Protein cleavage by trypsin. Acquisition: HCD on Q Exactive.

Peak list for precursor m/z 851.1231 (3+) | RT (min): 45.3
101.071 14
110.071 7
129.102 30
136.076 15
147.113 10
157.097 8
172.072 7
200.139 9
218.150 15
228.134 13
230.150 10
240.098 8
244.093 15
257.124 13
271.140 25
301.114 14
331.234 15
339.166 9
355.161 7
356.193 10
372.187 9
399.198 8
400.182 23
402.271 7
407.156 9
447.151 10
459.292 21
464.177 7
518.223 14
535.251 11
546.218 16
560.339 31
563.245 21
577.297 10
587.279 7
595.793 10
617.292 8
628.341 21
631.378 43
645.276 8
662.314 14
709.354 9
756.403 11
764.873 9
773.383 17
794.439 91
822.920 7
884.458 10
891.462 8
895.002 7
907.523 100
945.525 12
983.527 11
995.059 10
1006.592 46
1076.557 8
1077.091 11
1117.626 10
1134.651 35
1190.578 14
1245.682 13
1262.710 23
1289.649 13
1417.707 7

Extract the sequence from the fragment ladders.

From precursor m/z 851.1231 and charge 3+, the neutral mass comes to 2550.347 Da.

The y ions, taken from the C-terminus, build up from water plus a proton (19.018):
y1 147.113: +128.095 = K
y2 218.150: +71.037 = A
y3 331.234: +113.084 = L/I
y4 402.271: +71.037 = A
y5 459.292: +57.021 = G
y6 560.339: +101.047 = T
y7 631.378: +71.039 = A
y8 794.439: +163.061 = Y
y9 907.523: +113.084 = L/I
y10 1006.592: +99.069 = V
y11 1134.651: +128.059 = Q
y12 1262.710: +128.059 = Q
Gap from the last y ion to MH+: 1288.64 = a gap (residues unknown)

We read the b series from the N-terminus, starting from a proton (1.007):
b ion 157.097: +156.090 = a gap consistent with R, or G + V
b ion 271.140: +114.043 = N
b ion 400.182: +129.042 = E
b ion 563.245: +163.063 = Y
b ion 662.314: +99.069 = V
b ion 891.462: +229.148 = a gap consistent with K + T
b ion 1190.578: +299.116 = a gap (residues unknown)
b ion 1289.649: +99.071 = V
b ion 1417.707: +128.058 = Q

Putting the steps together: [gap 156.090]NEYV[gap 229.148][gap 299.116]VQQVLYATGALAK. This is not a full sequence. L = Leu or Ile.

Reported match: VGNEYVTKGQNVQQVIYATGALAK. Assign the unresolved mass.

- VG: calculated 156.090, observed 156.090
- TK: calculated 229.143, observed 229.148
- GQN: calculated 299.123, observed 299.116
The whole peptide comes to 2550.344 Da, against 2550.347 measured.

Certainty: firm
Explained peaks: 147.113 y1 | 218.150 y2 | 331.234 y3 | 402.271 y4 | 459.292 y5 | 230.150 y5^2 | 560.339 y6 | 631.378 y7 | 794.439 y8 | 907.523 y9 | 1006.592 y10 | 1134.651 y11 | 1262.710 y12 | 895.002 y17^2 | 945.525 y18^2 | 995.059 y19^2 | 157.097 b2 | 271.140 b3 | 400.182 b4 | 563.245 b5 | 662.314 b6 | 891.462 b8 | 1190.578 b11 | 595.793 b11^2 | 1289.649 b12 | 1417.707 b13 | 709.354 b13^2 | 773.383 b14^2 | 822.920 b15^2 | 200.139 y2-18 | 1117.626 y11-17 | 1245.682 y12-17 | 546.218 b5-17 | 587.279 b11-17^2 | 764.873 b14-17^2 | 129.102 a2 | 372.187 a4 | 535.251 a5 | 172.072 internal GN | 228.134 internal VQ | 244.093 internal NE | 257.124 internal QQ | 301.114 internal GNE | 356.193 internal VQQ | 399.198 internal GQNV | 407.156 internal NEY | 464.177 internal GNEY | 101.071 immonium Q | 136.076 immonium Y